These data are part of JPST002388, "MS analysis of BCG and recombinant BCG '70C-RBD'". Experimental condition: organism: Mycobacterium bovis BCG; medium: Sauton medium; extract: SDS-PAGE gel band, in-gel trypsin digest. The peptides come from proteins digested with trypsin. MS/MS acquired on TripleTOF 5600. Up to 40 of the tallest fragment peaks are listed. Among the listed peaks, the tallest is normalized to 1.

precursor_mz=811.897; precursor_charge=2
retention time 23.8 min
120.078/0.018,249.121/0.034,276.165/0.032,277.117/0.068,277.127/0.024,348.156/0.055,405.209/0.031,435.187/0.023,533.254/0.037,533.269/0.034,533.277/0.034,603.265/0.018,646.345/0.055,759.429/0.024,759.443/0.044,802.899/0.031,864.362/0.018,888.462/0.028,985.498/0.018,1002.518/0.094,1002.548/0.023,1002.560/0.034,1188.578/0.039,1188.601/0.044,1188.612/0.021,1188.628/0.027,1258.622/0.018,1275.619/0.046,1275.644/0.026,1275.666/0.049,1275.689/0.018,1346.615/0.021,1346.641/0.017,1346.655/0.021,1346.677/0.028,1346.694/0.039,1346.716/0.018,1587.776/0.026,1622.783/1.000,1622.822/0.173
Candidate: FEASWNELLQETR
Confidence in the match: high, 99%
Other contenders: nothing close
Mods: none
Molecular formula: C72H107N19O24
Intensity explained: 71%
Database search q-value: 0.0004
Explained peaks: imm F at 120.078, a(2)+ at 249.121, y(2)+ at 276.165, b(2)+ at 277.117, b(3)+ at 348.156, y(3)+ at 405.209, b(4)+ at 435.187, y(4)+ at 533.269, b(5)-H2O+ at 603.265, y(5)+ at 646.345, y(6)+ at 759.429, p-H2O++ at 802.899, b(7)+ at 864.362, y(7)+ at 888.462, y(8)-NH3+ at 985.498, y(8)+ at 1002.518, y(9)+ at 1188.601, y(10)-NH3+ at 1258.622, y(10)+ at 1275.644, y(11)+ at 1346.677, p+ at 1622.783